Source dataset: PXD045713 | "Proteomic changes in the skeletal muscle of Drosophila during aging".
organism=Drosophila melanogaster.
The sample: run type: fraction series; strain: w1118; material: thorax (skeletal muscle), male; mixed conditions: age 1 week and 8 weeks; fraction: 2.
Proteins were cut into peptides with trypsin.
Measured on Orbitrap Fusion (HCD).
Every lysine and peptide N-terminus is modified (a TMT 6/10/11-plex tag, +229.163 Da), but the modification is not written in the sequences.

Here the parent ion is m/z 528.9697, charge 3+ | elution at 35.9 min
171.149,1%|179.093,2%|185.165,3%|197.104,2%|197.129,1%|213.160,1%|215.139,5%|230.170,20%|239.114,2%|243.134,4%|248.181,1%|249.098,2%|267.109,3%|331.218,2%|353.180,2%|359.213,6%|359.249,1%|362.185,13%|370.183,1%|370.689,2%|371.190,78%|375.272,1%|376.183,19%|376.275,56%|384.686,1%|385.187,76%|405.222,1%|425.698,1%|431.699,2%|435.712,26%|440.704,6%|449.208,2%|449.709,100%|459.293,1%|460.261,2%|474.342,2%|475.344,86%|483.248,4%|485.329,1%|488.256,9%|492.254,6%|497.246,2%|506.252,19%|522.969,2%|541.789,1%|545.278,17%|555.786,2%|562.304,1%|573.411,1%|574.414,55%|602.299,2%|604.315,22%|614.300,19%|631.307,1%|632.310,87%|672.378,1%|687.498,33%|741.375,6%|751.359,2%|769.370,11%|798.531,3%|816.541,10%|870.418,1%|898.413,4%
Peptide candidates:
1) EEGSHELVVK	99%
Mods: only the fixed ones | Elemental formula: C64[13C]8H119N15[15N]2O22 | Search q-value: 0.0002
Fragment assignments: 449.709 is b6 2+, 632.310 is b4, 475.344 is y2, 385.187 is b5 2+, 376.275 is y1, 574.414 is y3, 687.498 is y4, 604.315 is a4, 230.170 is cleaved tag, 376.183 is b5-H2O 2+, 506.252 is b7 2+, 614.300 is b4-H2O, 545.278 is b3, 769.370 is b5, 816.541 is y5, 488.256 is b2, 741.375 is a5, 440.704 is b6-H2O 2+, 359.213 is b1, 215.139 is int EL-CO, 898.413 is b6, 243.134 is int EL, 267.109 is int HE, 798.531 is y5-H2O, 185.165 is int LV-CO, 249.098 is int HE-H2O, 555.786 is b8 2+, 460.261 is a2, 497.246 is b7-H2O 2+, 331.218 is a1, 751.359 is b5-H2O, 239.114 is int HE-CO, 522.969 is parent-H2O 3+, 213.160 is int LV, 870.418 is a6, 359.249 is y1-NH3